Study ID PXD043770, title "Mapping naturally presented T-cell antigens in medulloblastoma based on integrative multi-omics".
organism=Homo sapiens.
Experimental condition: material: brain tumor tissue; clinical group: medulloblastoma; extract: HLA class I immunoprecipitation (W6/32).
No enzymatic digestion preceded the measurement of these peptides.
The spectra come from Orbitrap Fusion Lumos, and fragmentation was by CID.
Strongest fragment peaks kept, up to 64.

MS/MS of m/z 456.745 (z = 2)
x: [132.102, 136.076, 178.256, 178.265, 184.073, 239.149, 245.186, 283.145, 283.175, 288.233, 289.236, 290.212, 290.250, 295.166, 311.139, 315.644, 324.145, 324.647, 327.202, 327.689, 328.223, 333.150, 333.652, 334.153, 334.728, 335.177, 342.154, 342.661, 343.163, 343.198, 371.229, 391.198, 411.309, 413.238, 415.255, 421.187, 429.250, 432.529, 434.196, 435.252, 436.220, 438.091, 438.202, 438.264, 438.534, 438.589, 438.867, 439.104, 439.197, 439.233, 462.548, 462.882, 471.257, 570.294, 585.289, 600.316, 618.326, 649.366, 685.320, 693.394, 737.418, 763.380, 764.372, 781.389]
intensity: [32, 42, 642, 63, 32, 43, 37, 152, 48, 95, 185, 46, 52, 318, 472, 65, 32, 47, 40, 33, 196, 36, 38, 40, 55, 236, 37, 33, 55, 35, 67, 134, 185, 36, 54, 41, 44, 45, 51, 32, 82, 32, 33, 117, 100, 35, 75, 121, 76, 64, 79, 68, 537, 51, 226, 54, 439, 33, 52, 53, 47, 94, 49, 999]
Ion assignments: 132.102 (y1), 136.076 (immonium Y), 295.166 (y2), 343.198 (b3), 439.197 (GAFY internal), 471.257 (b5), 570.294 (y5), 600.316 (b6-H2O), 618.326 (b6), 763.380 (b7-H2O), 781.389 (b7)
Suggested sequence: TQLGAFYI [85%] or NKDLFYI [10%]
Formula: C44H65N9O12
Matched intensity: 36%
Species: Homo sapiens
Residues the ladder does not order: T1-L3, G4-A5